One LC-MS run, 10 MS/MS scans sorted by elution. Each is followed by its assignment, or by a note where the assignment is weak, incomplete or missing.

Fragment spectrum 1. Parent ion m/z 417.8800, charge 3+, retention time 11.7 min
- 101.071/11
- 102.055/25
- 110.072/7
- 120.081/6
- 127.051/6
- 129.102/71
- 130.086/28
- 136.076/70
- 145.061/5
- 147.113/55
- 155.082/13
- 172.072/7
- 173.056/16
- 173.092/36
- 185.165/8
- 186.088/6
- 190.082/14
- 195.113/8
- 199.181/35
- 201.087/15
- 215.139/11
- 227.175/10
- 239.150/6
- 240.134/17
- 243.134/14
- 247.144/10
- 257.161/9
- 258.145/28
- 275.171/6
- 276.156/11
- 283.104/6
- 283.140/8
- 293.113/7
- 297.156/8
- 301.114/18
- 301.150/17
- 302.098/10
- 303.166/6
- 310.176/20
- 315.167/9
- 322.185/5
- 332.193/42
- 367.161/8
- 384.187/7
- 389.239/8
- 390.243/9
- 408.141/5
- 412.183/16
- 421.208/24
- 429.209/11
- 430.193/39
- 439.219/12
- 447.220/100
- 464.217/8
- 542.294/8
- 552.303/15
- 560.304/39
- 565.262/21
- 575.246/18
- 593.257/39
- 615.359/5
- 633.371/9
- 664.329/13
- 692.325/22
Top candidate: KGDEYVIN[Deamidated]GQK
Match probability: 0.99
Backbone bonds with an ion: 8 of 10; Protein's organism: Mus musculus; Order taken from the database: K1-D3
Assigned peaks:
  147.113 y1
  275.171 y2
  332.193 y3
  447.220 y4
  560.304 y5
  301.150 b3
  430.193 b4
  593.257 b5
  692.325 b6
  129.102 y1-H2O
  130.086 y1-NH3
  257.161 y2-H2O
  258.145 y2-NH3
  315.167 y3-NH3
  429.209 y4-H2O
  283.140 b3-H2O
  412.183 b4-H2O
  575.246 b5-H2O
  565.262 a5
  664.329 a6
  145.061 GD-CO internal
  173.056 GD internal
  186.088 GQ internal
  293.113 EY internal
  301.114 N[Deamidated]GQ internal
  302.098 GDE internal
  408.141 DEY internal
  101.071 immonium Q
  102.055 immonium E
  136.076 immonium Y

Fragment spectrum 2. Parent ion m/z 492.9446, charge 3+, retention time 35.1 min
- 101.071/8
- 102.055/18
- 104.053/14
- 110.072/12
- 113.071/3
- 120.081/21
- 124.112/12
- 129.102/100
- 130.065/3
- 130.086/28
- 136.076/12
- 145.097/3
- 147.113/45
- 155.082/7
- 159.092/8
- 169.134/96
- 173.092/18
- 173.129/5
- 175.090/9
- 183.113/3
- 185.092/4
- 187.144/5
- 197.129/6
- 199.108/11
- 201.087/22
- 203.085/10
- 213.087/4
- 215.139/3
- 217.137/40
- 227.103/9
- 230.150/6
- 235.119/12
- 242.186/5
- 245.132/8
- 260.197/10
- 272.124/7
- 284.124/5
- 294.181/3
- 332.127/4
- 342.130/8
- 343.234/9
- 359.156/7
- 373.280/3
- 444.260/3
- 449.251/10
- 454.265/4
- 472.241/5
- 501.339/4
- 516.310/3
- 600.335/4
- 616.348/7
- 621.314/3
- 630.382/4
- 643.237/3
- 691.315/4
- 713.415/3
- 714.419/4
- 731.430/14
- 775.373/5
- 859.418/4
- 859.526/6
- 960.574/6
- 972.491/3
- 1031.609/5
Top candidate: LMAEATKTEQLIK with an M+1 precursor
Match probability: 0.99
Backbone bonds with an ion: 10 of 12; Protein's organism: Mus musculus; Order taken from the database: L1-M2, A3-E4
Assigned peaks:
  147.113 y1
  260.197 y2
  373.280 y3
  187.144 y3++
  501.339 y4
  630.382 y5
  731.430 y6
  859.526 y7
  960.574 y8
  1031.609 y9
  516.310 y9++
  616.348 y11++
  245.132 b2
  129.102 y1-H2O
  130.086 y1-NH3
  242.186 y2-H2O
  713.415 y6-H2O
  217.137 a2
  272.124 AEA internal
  332.127 MAE internal
  359.156 TEQ internal
  472.241 TEQL internal
  101.071 immonium Q
  102.055 immonium E
  104.053 immonium M
  714.419 y6-H2O 13C

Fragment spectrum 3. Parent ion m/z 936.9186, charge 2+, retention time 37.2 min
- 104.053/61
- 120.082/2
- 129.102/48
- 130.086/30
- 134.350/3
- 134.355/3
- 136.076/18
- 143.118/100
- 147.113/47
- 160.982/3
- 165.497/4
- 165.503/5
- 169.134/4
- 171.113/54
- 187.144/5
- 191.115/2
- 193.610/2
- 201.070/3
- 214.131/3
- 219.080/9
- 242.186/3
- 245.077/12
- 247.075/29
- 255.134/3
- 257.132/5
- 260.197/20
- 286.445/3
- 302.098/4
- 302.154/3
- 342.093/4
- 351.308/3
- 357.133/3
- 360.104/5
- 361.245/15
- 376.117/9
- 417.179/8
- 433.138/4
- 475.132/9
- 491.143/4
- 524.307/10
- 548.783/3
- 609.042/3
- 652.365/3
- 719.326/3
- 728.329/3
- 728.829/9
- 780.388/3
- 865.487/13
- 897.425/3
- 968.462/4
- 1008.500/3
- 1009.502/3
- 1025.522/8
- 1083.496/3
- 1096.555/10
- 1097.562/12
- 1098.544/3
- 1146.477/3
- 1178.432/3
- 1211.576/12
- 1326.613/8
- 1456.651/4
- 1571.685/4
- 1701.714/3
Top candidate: GIMDEDDAC[Carbamidomethyl]GRQYTLK with an M+1 precursor
Match probability: 0.99
Backbone bonds with an ion: 13 of 15; Protein's organism: Mus musculus; Order taken from the database: G1-I2, G10-R11
Assigned peaks:
  147.113 y1
  260.197 y2
  361.245 y3
  524.307 y4
  652.365 y5
  865.487 y7
  1025.522 y8
  1096.555 y9
  548.783 y9++
  1211.576 y10
  1326.613 y11
  728.329 y12++
  1701.714 y14
  171.113 b2
  302.154 b3
  417.179 b4
  129.102 y1-H2O
  130.086 y1-NH3
  242.186 y2-H2O
  1008.500 y8-NH3
  719.326 y12-H2O++
  143.118 a2
  214.131 GR internal
  219.080 MD-CO internal
  245.077 DE internal
  247.075 MD internal
  302.098 DDA internal
  342.093 DED-H2O internal
  360.104 DED internal
  376.117 MDE internal
  475.132 DEDD internal
  491.143 MDED internal
  104.053 immonium M
  136.076 immonium Y
  728.829 y12++ 13C
  1009.502 y8-NH3 13C
  1097.562 y9 13C

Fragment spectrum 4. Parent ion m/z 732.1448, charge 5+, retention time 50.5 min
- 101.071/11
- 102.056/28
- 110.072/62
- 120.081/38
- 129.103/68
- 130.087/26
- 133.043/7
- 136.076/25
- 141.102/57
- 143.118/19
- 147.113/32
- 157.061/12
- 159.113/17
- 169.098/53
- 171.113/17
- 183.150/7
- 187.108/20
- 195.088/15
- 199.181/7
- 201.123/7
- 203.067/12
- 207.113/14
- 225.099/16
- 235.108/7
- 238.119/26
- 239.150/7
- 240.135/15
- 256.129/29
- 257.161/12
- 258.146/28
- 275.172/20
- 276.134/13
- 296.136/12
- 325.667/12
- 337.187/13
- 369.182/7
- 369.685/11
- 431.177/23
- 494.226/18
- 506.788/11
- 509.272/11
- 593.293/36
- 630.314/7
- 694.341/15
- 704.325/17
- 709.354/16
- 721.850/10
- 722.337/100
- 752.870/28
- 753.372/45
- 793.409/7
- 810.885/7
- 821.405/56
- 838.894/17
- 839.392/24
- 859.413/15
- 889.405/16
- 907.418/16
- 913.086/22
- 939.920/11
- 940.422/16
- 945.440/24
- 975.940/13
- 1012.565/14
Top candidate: KYSDVEVPASVTGHSFASDGDSGTC[Carbamidomethyl]SPLRHSFQK with an M+3 precursor
Match probability: 0.90
Backbone bonds with an ion: 13 of 33; Protein's organism: Mus musculus; Order taken from the database: K1-D4, P8-A17, S18-D19, G20-D21, G23-T24, C25-S26, P27-H30, S31-F32
Assigned peaks:
  147.113 y1
  275.172 y2
  509.272 y4
  1012.565 y8
  506.788 y8++
  630.314 y10++
  709.354 y12++
  752.870 y13++
  838.894 y15++
  939.920 y17++
  494.226 b4
  593.293 b5
  722.337 b6
  821.405 b7
  129.103 y1-H2O
  130.087 y1-NH3
  257.161 y2-H2O
  258.146 y2-NH3
  704.325 b6-H2O
  694.341 a6
  793.409 a7
  141.102 PA-CO internal
  159.113 SV-CO internal
  169.098 PA internal
  187.108 SV internal
  195.088 GH internal
  201.123 VT internal
  203.067 SD internal
  207.113 SF-CO internal
  225.099 HS internal
  235.108 SF internal
  238.119 PAS-H2O internal
  256.129 PAS internal
  276.134 FQ internal
  296.136 TGH internal
  431.177 SDVE internal
  101.071 immonium Q
  102.056 immonium E
  110.072 immonium H
  120.081 immonium F
  133.043 immonium C(cam)
  136.076 immonium Y
  753.372 y13++ 13C
  839.392 y15++ 13C
  940.422 y17++ 13C

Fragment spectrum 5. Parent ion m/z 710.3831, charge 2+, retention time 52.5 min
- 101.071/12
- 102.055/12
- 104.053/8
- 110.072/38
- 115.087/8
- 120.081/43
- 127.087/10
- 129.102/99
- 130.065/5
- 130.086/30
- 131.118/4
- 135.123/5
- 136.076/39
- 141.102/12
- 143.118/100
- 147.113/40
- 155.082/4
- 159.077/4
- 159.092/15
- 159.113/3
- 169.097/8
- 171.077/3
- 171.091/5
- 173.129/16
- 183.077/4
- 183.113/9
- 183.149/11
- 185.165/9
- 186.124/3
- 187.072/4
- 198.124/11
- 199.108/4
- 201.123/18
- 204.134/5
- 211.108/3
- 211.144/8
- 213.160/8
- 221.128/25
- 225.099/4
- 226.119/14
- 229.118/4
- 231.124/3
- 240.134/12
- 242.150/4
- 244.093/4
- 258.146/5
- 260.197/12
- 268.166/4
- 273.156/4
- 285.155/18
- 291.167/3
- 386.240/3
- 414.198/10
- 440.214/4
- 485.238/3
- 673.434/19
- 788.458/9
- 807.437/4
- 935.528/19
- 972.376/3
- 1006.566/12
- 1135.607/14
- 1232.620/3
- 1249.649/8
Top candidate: [Carbamidomethyl]-INEAFDLLRSGK
Match probability: 0.90
Backbone bonds with an ion: 9 of 11; Protein's organism: Mus musculus; Order taken from the database: L7-R9
Assigned peaks:
  147.113 y1
  204.134 y2
  291.167 y3
  673.434 y6
  788.458 y7
  935.528 y8
  1006.566 y9
  1135.607 y10
  1249.649 y11
  285.155 b2
  414.198 b3
  485.238 b4
  129.102 y1-H2O
  130.086 y1-NH3
  186.124 y2-H2O
  273.156 y3-H2O
  1232.620 y11-NH3
  143.118 a1
  201.123 DL-CO internal
  229.118 DL internal
  244.093 NE internal
  102.055 immonium E
  120.081 immonium F

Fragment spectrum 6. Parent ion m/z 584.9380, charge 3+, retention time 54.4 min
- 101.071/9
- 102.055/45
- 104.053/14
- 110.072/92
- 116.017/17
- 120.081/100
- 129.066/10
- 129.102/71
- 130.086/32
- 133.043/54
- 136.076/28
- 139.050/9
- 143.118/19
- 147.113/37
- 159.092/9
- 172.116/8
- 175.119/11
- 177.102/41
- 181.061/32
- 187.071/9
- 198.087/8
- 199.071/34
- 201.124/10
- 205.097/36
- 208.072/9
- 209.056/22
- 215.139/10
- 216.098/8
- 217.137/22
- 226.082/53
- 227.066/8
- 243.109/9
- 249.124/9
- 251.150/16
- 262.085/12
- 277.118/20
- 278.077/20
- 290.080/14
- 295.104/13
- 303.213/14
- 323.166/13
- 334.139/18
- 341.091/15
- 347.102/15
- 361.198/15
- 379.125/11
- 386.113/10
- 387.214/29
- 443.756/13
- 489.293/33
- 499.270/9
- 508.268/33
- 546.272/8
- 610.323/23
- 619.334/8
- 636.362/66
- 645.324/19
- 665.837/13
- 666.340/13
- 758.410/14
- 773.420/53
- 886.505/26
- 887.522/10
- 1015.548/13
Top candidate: ENC[Carbamidomethyl]EGFELHFWRK with an M+1 precursor
Match probability: 0.99
Backbone bonds with an ion: 8 of 12; Order taken from the database: E1-E4, G5-F6
Assigned peaks:
  147.113 y1
  303.213 y2
  489.293 y3
  636.362 y4
  773.420 y5
  387.214 y5++
  886.505 y6
  443.756 y6++
  1015.548 y7
  610.323 y9++
  129.102 y1-H2O
  130.086 y1-NH3
  619.334 y4-NH3
  499.270 y7-H2O++
  665.837 y10-H2O++
  226.082 b2-H2O
  227.066 b2-NH3
  386.113 b3-H2O
  102.055 a1
  216.098 a2
  177.102 GF-CO internal
  187.071 EG internal
  205.097 GF internal
  249.124 FE-CO internal
  251.150 LH internal
  262.085 C[Carbamidomethyl]E-CO internal
  277.118 FE internal
  290.080 C[Carbamidomethyl]E internal
  334.139 EGF internal
  347.102 C[Carbamidomethyl]EG internal
  110.072 immonium H
  120.081 immonium F
  133.043 immonium C(cam)
  159.092 immonium W
  666.340 y10-H2O++ 13C

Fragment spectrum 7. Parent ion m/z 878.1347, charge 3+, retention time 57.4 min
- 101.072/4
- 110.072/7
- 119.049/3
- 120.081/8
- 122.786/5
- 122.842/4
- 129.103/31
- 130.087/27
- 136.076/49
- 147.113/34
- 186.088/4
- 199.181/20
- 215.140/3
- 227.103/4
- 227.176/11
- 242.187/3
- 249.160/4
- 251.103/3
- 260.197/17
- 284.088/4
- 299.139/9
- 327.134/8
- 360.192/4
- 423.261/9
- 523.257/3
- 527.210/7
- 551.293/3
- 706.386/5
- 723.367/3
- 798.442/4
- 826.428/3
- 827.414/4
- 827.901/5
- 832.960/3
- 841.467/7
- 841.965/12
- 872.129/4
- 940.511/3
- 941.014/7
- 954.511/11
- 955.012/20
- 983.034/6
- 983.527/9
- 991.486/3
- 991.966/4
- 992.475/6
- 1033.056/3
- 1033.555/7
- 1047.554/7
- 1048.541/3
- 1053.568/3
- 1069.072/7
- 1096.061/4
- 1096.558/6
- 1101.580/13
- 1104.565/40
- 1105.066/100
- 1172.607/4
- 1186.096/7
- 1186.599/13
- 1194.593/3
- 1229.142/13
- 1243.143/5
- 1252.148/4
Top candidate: IIVNDRQLAC[Carbamidomethyl]ARIASPEGQDYLK with an M+2 precursor
Match probability: 0.70
Also possible: IIVN[Deamidated]DRQLAC[Carbamidomethyl]ARIASPEGQDYLK with an M+1 precursor [0.15]; something unlisted [0.15]
A deamidated peptide is hard to tell from a heavier isotope of the unmodified one.
Protein's organism: Mus musculus
Assigned peaks (first sequence):
  147.113 y1
  260.197 y2
  423.261 y3
  723.367 y6
  1096.061 y19++
  227.176 b2
  841.467 b15++
  954.511 b17++
  1104.565 b20++
  1186.096 b21++
  129.103 y1-H2O
  130.087 y1-NH3
  242.187 y2-H2O
  199.181 a2
  527.210 PEGQD internal
  101.072 immonium Q
  136.076 immonium Y
  841.965 b15++ 13C
  955.012 b17++ 13C
  1096.558 y19++ 13C
  1105.066 b20++ 13C
  1186.599 b21++ 13C

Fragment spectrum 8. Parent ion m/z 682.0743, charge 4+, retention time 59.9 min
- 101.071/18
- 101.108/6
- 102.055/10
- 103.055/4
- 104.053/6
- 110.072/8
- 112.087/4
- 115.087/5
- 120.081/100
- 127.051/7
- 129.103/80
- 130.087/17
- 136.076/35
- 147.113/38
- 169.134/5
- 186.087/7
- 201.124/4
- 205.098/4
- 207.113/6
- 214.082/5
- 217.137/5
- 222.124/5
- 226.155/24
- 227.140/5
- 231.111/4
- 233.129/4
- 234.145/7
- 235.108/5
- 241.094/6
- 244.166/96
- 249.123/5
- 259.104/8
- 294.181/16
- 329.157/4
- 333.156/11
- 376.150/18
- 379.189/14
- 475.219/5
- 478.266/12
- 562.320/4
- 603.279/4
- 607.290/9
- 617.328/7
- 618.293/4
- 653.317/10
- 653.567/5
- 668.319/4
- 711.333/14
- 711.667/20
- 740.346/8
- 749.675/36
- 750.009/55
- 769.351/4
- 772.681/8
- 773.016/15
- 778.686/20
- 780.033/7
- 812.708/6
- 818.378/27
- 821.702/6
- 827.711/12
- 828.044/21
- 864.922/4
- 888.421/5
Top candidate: DGRSGQRPVMEVFREEEEDSFPK with an M+1 precursor
Match probability: 0.90
Backbone bonds with an ion: 9 of 22; Protein's organism: Mus musculus; Order taken from the database: D1-R3, S4-R7, P8-E11, V12-E17
Assigned peaks:
  147.113 y1
  244.166 y2
  478.266 y4
  329.157 b3
  379.189 b7++
  607.290 b11++
  668.319 b17+++
  711.333 b18+++
  749.675 b19+++
  778.686 b20+++
  827.711 b21+++
  129.103 y1-H2O
  130.087 y1-NH3
  226.155 y2-H2O
  227.140 y2-NH3
  740.346 b7-NH3
  186.087 GQ internal
  207.113 SF-CO internal
  235.108 SF internal
  101.071 immonium Q
  101.108 immonium K
  102.055 immonium E
  104.053 immonium M
  112.087 immonium R-NH3
  120.081 immonium F
  711.667 b18+++ 13C
  750.009 b19+++ 13C
  828.044 b21+++ 13C

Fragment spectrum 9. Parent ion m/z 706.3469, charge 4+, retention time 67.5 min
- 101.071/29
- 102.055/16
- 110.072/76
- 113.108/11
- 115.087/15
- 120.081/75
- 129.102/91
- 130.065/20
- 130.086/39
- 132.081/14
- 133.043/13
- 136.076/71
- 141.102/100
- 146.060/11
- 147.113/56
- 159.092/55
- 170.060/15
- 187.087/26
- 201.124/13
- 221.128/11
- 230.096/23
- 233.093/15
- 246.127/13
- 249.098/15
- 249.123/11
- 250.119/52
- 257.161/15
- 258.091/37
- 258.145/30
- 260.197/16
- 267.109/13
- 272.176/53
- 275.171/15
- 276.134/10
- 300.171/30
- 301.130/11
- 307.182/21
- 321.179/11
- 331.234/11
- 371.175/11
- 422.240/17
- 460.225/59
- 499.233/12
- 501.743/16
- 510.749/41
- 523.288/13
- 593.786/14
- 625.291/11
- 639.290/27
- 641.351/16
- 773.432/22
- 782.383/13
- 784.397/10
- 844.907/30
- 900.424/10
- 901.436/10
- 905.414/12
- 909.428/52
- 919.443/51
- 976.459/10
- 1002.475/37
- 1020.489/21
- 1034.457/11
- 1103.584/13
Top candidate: HYRAIYDTPC[Carbamidomethyl]IQAESDKWQQALK with an M+1 precursor
Match probability: 0.70
Also possible: HYRAIYDTPC[Carbamidomethyl]IQ[Deamidated]AESDKWQQALK [0.20]
A deamidated peptide is hard to tell from a heavier isotope of the unmodified one.
Protein's organism: Mus musculus
Assigned peaks (first sequence):
  147.113 y1
  260.197 y2
  331.234 y3
  773.432 y6
  1103.584 y9
  301.130 b2
  641.351 b5
  321.179 b5++
  919.443 b7
  460.225 b7++
  1020.489 b8
  510.749 b8++
  639.290 b10++
  129.102 y1-H2O
  130.086 y1-NH3
  1002.475 b8-H2O
  501.743 b8-H2O++
  371.175 PC[Carbamidomethyl]I internal
  499.233 PC[Carbamidomethyl]IQ internal
  101.071 immonium Q
  102.055 immonium E
  110.072 immonium H
  133.043 immonium C(cam)
  136.076 immonium Y
  159.092 immonium W

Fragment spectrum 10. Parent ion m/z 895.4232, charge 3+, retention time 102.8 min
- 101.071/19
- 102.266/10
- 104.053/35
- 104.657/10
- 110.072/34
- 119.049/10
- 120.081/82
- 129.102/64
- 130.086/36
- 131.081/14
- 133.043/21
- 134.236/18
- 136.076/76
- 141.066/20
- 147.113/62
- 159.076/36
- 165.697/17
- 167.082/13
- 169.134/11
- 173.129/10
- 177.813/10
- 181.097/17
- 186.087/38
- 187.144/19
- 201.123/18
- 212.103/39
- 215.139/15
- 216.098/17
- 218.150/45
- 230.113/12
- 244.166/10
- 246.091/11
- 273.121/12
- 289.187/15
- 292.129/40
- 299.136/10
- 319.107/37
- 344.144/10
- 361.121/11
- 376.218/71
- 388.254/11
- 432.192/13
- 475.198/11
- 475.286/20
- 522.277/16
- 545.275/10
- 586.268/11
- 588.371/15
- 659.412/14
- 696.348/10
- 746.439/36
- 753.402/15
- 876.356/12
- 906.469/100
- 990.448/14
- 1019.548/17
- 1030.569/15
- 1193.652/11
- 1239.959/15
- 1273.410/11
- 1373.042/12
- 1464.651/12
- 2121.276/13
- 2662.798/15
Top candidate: ASANMDLMRADMGGAATIC[Carbamidomethyl]SAIVSAAK with an M+1 precursor
Match probability: 0.80
Also possible: ASAN[Deamidated]MDLMRADMGGAATIC[Carbamidomethyl]SAIVSAAK [0.10]
A deamidated peptide is hard to tell from a heavier isotope of the unmodified one.
Protein's organism: Mus musculus
Assigned peaks (first sequence):
  147.113 y1
  218.150 y2
  289.187 y3
  376.218 y4
  475.286 y5
  588.371 y6
  659.412 y7
  746.439 y8
  906.469 y9
  1019.548 y10
  159.076 b2
  230.113 b3
  475.198 b5
  990.448 b9
  129.102 y1-H2O
  130.086 y1-NH3
  201.123 y2-NH3
  141.066 b2-H2O
  212.103 b3-H2O
  131.081 a2
  186.087 AN internal
  187.144 TI-CO internal
  215.139 TI internal
  246.091 NM internal
  273.121 SAN internal
  319.107 C[Carbamidomethyl]SA internal
  432.192 IC[Carbamidomethyl]SA internal
  104.053 immonium M
  133.043 immonium C(cam)

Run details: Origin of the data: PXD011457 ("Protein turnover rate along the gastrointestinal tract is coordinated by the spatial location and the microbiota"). This one is from Mus musculus. Experimental condition: fraction: SAX fraction pH 3. The peptides come from proteins digested with trypsin. Fragmentation = HCD.